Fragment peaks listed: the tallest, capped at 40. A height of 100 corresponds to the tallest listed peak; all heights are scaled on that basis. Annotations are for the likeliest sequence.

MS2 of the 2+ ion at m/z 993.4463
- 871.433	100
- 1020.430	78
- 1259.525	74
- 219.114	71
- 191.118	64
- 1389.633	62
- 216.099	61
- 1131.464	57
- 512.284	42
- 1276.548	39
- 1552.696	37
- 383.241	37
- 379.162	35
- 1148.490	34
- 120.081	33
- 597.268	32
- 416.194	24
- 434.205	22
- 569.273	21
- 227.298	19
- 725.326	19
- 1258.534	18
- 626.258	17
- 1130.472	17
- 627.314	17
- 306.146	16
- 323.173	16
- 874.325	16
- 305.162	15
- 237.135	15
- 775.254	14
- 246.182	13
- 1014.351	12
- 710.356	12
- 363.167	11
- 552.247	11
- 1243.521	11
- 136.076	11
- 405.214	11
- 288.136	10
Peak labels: 246.182 y2 | 383.241 y3 | 512.284 y4 | 627.314 y5 | 871.433 y7 | 1020.430 y8 | 1148.490 y9 | 1276.548 y10 | 1389.633 y11 | 1552.696 y12 | 219.114 b2 | 306.146 b3 | 434.205 b4 | 597.268 b5 | 710.356 b6 | 1130.472 y9-H2O | 1131.464 y9-NH3 | 1258.534 y10-H2O | 1259.525 y10-NH3 | 288.136 b3-H2O | 416.194 b4-H2O | 191.118 a2 | 569.273 a5 | 216.099 internal SQ | 237.135 internal HV | 363.167 internal FSQ | 379.162 internal SQY | 405.214 internal QYL | 626.258 internal PFDEH | 725.326 internal PFDEHV | 120.081 imm F | 136.076 imm Y
Candidate sequences:
#1 AFSQYLQQC(+45.99)PFDEHVK (prob. 0.99)
Modifications: methylthio (MMTS) blocking on C9; Chemical formula: C89H128N22O26S2; Monoisotopic mass: 1984.8812 Da; Mass error: -1.6 ppm; Bond coverage: 12 of 15; Protein's organism: Bos taurus; Measured neutral mass: 1984.878 Da; Peptide ends: one end was not made by the enzyme

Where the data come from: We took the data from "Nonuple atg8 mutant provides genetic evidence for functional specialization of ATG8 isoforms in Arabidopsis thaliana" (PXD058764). Taxon: Arabidopsis thaliana. Sample conditions: strain: Col-0; material: seedlings, 7-day-old; extract: streptavidin pull-down of biotinylated proteins, on-bead trypsin digest. Digestion was done with trypsin. Instrument: Orbitrap Exploris 480; fragmentation: HCD.